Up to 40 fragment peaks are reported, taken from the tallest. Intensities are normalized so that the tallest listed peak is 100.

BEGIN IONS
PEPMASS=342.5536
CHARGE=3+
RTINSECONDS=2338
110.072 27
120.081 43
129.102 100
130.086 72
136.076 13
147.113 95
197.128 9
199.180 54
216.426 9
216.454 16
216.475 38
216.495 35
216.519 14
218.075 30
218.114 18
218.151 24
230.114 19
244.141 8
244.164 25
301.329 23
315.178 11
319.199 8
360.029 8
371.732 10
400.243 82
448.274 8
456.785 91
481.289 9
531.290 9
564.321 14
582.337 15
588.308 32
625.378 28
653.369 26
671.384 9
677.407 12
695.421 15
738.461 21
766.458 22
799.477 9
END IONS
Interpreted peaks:
y1-H2O: 129.10
y1: 147.11
y9++: 456.79
y8++: 400.24
y1-NH3: 130.09
a2: 199.18
y2: 218.15
y7++: 371.73
y8: 799.48
y9-NH3++: 448.27
y3: 319.20
Putative IDs: {"ILGPRGLTAK": "high, 99%"}
Modified residues: none
Monoisotopic mass: 1024.6393 Da
Explained intensity: 50%
Cleavages seen: 6 of 9
Species: Mus musculus
Residues whose order the peaks leave open: P4-L7

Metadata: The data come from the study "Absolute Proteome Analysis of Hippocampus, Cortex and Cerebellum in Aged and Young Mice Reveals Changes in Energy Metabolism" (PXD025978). Sample: Mus musculus. Conditions of this sample: strain: C57BL/10J; extract: SDS lysate, MED FASP LysC and trypsin digest. Proteins were subjected to digestion with trypsin. MS/MS on Q Exactive HF, fragmentation by HCD.